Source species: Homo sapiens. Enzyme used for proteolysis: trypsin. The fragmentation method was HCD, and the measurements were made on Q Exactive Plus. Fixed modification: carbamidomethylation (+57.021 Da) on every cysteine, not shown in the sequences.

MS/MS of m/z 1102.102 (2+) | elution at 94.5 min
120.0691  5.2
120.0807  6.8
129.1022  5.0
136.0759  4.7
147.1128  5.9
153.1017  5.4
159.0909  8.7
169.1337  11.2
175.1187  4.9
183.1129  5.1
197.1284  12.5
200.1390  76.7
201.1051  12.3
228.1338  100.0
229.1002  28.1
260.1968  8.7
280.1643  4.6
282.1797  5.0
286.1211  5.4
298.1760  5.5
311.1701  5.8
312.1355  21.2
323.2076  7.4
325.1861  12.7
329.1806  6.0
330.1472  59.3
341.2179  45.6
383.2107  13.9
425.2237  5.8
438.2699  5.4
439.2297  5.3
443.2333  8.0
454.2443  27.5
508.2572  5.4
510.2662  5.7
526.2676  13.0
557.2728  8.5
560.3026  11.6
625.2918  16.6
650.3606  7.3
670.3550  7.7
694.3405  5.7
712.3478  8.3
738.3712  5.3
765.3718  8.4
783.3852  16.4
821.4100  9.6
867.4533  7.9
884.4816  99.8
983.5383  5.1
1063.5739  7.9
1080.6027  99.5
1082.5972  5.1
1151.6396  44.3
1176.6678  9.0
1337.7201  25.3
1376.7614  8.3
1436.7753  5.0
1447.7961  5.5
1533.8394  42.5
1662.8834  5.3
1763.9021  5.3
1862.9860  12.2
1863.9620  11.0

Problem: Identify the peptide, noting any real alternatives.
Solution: NILPMTPVWAPVPNLNADLK
Confidence in the match: very strong

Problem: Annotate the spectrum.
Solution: b2 at 228.1338, y8 at 884.4816, y10 at 1080.6027, a2 at 200.1390, int(PMT) at 330.1472, b3 at 341.2179, y11 at 1151.6396, y14 at 1533.8394, int(PM) at 229.1002, int(PVWA) at 454.2443, y12 at 1337.7201, int(PMT-H2O) at 312.1355, int(PNLNAD) at 625.2918, int(PMTPV) at 526.2676, int(PNL) at 325.1861, int(PV) at 197.1284, int(PM-CO) at 201.1051, y17 at 1862.9860, y5 at 560.3026, int(PV-CO) at 169.1337, W immonium at 159.0909, y2 at 260.1968, int(PMTPVW) at 712.3478, int(LPMT) at 443.2333, y10-NH3 at 1063.5739, y8-NH3 at 867.4533, b6 at 670.3550, b3-H2O at 323.2076, int(PVWAPV) at 650.3606, y1 at 147.1128, int(VPN) at 311.1701, int(PNLNA) at 510.2662, int(TPV) at 298.1760, b4 at 438.2699, int(PNLN) at 439.2297, y13 at 1436.7753, y1-H2O at 129.1022, int(TPV-H2O) at 280.1643

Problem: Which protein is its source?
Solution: Protein transport protein Sec24B (SEC24B, O95487), residues 532 to 551.